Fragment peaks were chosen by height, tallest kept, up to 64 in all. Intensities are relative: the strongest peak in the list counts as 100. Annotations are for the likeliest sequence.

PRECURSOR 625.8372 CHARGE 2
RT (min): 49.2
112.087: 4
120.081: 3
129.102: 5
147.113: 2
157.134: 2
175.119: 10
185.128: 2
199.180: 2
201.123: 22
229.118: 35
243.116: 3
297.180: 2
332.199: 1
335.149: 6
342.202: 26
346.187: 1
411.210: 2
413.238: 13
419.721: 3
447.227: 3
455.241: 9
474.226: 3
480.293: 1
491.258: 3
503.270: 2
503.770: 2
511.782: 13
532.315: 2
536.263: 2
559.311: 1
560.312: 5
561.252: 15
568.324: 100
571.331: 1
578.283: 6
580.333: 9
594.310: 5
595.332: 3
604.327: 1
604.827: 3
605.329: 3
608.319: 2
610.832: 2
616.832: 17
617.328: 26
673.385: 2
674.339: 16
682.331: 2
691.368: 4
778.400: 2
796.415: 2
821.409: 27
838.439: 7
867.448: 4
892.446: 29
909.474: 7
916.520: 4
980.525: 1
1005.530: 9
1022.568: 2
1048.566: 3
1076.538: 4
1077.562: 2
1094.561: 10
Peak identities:
175.12 → y1
335.15 → y2
578.28 → y4
691.37 → y5
346.19 → y5 2+
838.44 → y6
419.72 → y6 2+
909.47 → y7
455.24 → y7 2+
1022.57 → y8
511.78 → y8 2+
568.32 → y9 2+
229.12 → b2
342.20 → b3
413.24 → b4
560.31 → b5
673.39 → b6
916.52 → b8
474.23 → y3-NH3
561.25 → y4-NH3
674.34 → y5-NH3
821.41 → y6-NH3
411.21 → y6-NH3 2+
892.45 → y7-NH3
1005.53 → y8-NH3
503.27 → y8-NH3 2+
201.12 → a2
532.32 → a5
616.83 → precursor-H2O 2+
617.33 → precursor-NH3 2+
157.13 → internal-LA-CO
185.13 → internal-LA
332.20 → internal-LAF
112.09 → immonium R-NH3
120.08 → immonium F
503.77 → y8-NH3 2+ isotope
Candidates:
* DLLAFLSRC(+57.02)R	very strong, 99%
Modified residues: carbamidomethylation on C9
Monoisotopic mass: 1249.6601 Da
Error: -0.2 ppm
Intensity explained: 84%
Bonds covered: 8 of 9
Order not fixed by the main ion series: S7-R8

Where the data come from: Fragmentation type: HCD. These are synthetic peptides, not a digest.